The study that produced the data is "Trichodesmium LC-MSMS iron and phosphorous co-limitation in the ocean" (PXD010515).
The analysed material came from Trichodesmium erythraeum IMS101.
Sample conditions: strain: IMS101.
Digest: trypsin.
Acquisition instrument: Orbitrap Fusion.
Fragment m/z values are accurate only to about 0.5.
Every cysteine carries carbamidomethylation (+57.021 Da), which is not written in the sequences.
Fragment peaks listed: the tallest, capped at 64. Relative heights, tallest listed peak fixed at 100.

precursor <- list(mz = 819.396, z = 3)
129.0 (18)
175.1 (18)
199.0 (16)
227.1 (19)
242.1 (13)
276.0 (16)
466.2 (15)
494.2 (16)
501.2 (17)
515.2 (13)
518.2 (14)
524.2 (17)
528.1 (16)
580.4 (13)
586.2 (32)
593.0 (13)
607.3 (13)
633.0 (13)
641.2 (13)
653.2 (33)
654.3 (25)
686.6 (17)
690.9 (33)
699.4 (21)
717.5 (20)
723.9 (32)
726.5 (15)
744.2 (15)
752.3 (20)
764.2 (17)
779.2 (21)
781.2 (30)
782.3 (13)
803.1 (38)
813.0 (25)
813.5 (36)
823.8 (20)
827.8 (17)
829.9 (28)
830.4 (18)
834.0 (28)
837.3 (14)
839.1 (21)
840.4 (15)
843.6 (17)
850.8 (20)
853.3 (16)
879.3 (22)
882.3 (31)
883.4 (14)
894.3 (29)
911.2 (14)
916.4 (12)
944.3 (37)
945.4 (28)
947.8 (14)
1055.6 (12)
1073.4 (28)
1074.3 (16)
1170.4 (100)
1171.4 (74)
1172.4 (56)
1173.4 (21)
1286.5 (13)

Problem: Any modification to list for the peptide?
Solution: Modifications to report: none.

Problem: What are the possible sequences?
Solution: IKDHFQLFQEPEYQEMFAR 0.99

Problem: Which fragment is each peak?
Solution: 175.1 (y1); 242.1 (b2); 466.2 (a4); 494.2 (b4); 515.2 (b8^2); 524.2 (y4); 586.2 (y9^2); 641.2 (b5); 653.2 (y5); 752.3 (b6-NH3); 764.2 (y6-NH3); 781.2 (y6); 782.3 (y6 isotope); 813.5 (prec-H2O^3); 882.3 (b7); 883.4 (b7 isotope); 944.3 (y7); 945.4 (y7 isotope); 1073.4 (y8); 1074.3 (y8 isotope); 1170.4 (y9); 1171.4 (y9 isotope); 1286.5 (b10)

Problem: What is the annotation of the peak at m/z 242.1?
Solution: m/z 242.1, ion b2, the first 2 residues (IK), charge 1+.

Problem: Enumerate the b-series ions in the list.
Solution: b2, b4, b5, b7, b8 and b10.